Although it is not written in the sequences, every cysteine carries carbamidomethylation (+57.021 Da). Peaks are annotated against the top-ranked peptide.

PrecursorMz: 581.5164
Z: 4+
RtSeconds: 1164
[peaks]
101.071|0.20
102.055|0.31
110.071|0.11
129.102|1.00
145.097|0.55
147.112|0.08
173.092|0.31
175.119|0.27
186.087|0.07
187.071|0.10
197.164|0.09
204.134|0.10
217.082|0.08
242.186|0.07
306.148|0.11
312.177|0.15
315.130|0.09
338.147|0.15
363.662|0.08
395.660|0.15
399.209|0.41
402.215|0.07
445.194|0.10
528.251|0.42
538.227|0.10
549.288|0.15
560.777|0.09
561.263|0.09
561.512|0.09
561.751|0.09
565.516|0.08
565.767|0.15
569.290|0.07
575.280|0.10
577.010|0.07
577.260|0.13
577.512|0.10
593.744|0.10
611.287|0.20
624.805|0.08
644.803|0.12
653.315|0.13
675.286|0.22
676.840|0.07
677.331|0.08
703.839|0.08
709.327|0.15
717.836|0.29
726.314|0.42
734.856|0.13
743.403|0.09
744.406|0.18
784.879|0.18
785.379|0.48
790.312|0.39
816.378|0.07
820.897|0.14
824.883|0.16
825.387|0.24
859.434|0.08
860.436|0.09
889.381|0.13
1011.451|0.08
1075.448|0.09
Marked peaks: {"175.119": "y(1)", "312.177": "y(2)", "399.209": "y(3)", "528.251": "y(4)", "675.286": "y(5)", "338.147": "y(5)++", "790.312": "y(6)", "395.660": "y(6)++", "889.381": "y(7)", "445.194": "y(7)++", "1075.448": "y(9)", "538.227": "y(9)++", "242.186": "b(2)", "402.215": "b(3)", "549.288": "b(4)", "560.777": "b(9)++", "624.805": "b(10)++", "653.315": "b(11)++", "717.836": "b(12)++", "824.883": "b(14)++", "611.287": "y(5)-CH4SO", "306.148": "y(5)-CH4SO++", "726.314": "y(6)-CH4SO", "363.662": "y(6)-CH4SO++", "825.387": "y(7)-CH4SO", "1011.451": "y(9)-CH4SO", "593.744": "y(10)-NH3++", "644.803": "b(11)-NH3++", "709.327": "b(12)-NH3++", "816.378": "b(14)-NH3++", "565.516": "precursor-CH4SO++++", "577.010": "precursor-H2O++++", "577.260": "precursor-NH3++++", "186.087": "internal-NA", "187.071": "internal-GE", "217.082": "internal-ES", "315.130": "internal-ENA", "101.071": "immonium Q", "102.055": "immonium E", "110.071": "immonium H", "565.767": "precursor-CH4SO++++ 13C", "577.512": "precursor-NH3++++ 13C"}
Best match: KLCFKENAEQGEVDM(ox)ESHR (99%)
Modifications: oxidation on M15
Formula: C95H151N29O35S2
Monoisotopic mass: 2322.0369 Da
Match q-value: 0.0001
Precursor neutral mass: 2322.036 Da

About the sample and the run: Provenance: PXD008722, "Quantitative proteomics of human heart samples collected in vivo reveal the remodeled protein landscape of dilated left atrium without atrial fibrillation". Organism: Homo sapiens. Sample details: material: right atrium biopsy; clinical group: mitral valve regurgitation; fraction: 2. The proteins were cleaved with trypsin. Mass spectrometer Q Exactive, fragmentation HCD.